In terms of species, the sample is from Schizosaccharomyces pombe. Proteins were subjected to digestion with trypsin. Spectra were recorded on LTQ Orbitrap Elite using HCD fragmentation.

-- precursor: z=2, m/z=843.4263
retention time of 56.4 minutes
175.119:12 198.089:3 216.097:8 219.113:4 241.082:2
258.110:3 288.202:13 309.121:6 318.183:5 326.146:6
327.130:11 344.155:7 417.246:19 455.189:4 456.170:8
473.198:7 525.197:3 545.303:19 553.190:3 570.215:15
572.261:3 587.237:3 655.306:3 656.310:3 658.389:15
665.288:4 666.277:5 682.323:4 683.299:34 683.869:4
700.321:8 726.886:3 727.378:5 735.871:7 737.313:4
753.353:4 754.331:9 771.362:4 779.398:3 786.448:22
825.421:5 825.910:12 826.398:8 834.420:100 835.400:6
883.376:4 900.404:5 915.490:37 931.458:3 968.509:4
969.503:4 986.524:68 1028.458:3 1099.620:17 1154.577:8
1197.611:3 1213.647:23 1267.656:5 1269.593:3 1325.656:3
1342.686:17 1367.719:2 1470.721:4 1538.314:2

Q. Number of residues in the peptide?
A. Peptide length = 14 residues.

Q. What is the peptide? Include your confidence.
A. QSQENLAEQLQELR (confidence 99%)

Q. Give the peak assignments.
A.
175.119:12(y1) 198.089:3(b2-H2O) 216.097:8(b2) 219.113:4(unknown) 241.082:2(unknown)
258.110:3(internal-QE) 288.202:13(y2) 309.121:6(unknown) 318.183:5(unknown) 326.146:6(b3-H2O)
327.130:11(b3-NH3) 344.155:7(b3) 417.246:19(y3) 455.189:4(b4-H2O) 456.170:8(b4-NH3)
473.198:7(b4) 525.197:3(unknown) 545.303:19(y4) 553.190:3(unknown) 570.215:15(b5-NH3)
572.261:3(unknown) 587.237:3(b5) 655.306:3(unknown) 656.310:3(unknown) 658.389:15(y5)
665.288:4(unknown) 666.277:5(unknown) 682.323:4(b6-H2O) 683.299:34(b6-NH3) 683.869:4(unknown)
700.321:8(b6) 726.886:3(y12-H2O++) 727.378:5(y12-NH3++) 735.871:7(y12++) 737.313:4(unknown)
753.353:4(b7-H2O) 754.331:9(b7-NH3) 771.362:4(b7) 779.398:3(y13++) 786.448:22(y6)
825.421:5(unknown) 825.910:12(unknown) 826.398:8(unknown) 834.420:100(precursor-H2O++) 835.400:6(unknown)
883.376:4(b8-NH3) 900.404:5(b8) 915.490:37(y7) 931.458:3(unknown) 968.509:4(y8-H2O)
969.503:4(y8-NH3) 986.524:68(y8) 1028.458:3(b9) 1099.620:17(y9) 1154.577:8(unknown)
1197.611:3(unknown) 1213.647:23(y10) 1267.656:5(unknown) 1269.593:3(b11) 1325.656:3(y11-NH3)
1342.686:17(y11) 1367.719:2(unknown) 1470.721:4(unknown) 1538.314:2(unknown)

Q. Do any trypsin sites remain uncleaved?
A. Zero missed sites.

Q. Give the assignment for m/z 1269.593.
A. That's b11 at m/z 1269.593, in other words the first 11 residues (QSQENLAEQLQ), charge 1+.

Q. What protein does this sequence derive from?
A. Large ribosomal subunit protein uL29 (rpl35, O74904), residues 11 to 24.